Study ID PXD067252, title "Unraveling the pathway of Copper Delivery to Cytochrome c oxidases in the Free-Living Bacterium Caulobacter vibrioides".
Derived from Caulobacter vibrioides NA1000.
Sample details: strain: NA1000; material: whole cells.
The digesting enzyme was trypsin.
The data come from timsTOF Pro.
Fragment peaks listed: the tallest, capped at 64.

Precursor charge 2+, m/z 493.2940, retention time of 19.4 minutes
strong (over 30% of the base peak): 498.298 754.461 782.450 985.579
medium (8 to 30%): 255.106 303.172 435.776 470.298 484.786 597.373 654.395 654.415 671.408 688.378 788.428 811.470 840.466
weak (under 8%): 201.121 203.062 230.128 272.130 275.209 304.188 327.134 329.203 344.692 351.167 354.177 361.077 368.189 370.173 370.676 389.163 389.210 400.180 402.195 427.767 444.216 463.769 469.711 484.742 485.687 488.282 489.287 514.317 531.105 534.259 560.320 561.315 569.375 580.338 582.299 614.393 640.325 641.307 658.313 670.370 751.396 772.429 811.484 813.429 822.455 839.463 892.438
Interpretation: DRLLVGQGK (99%)
Molecular formula: C42H76N14O13; Calculated monoisotopic mass: 984.5716 Da; Bond coverage: 7 of 8; Protein match: Heme A synthase (ctaA, B8H551); Position in protein: 281-289; Stretches of unproven order: none
What each peak is: 255.11 b2-NH3; 272.13 b2; 368.19 b3-NH3; 389.21 y4; 435.78 y8 2+; 484.79 prec-NH3 2+; 488.28 y5; 498.30 b4; 569.38 a5; 580.34 b5-NH3; 597.37 b5; 654.40 b6; 782.45 b7; 811.47 a8; 822.46 b8-NH3; 839.46 b8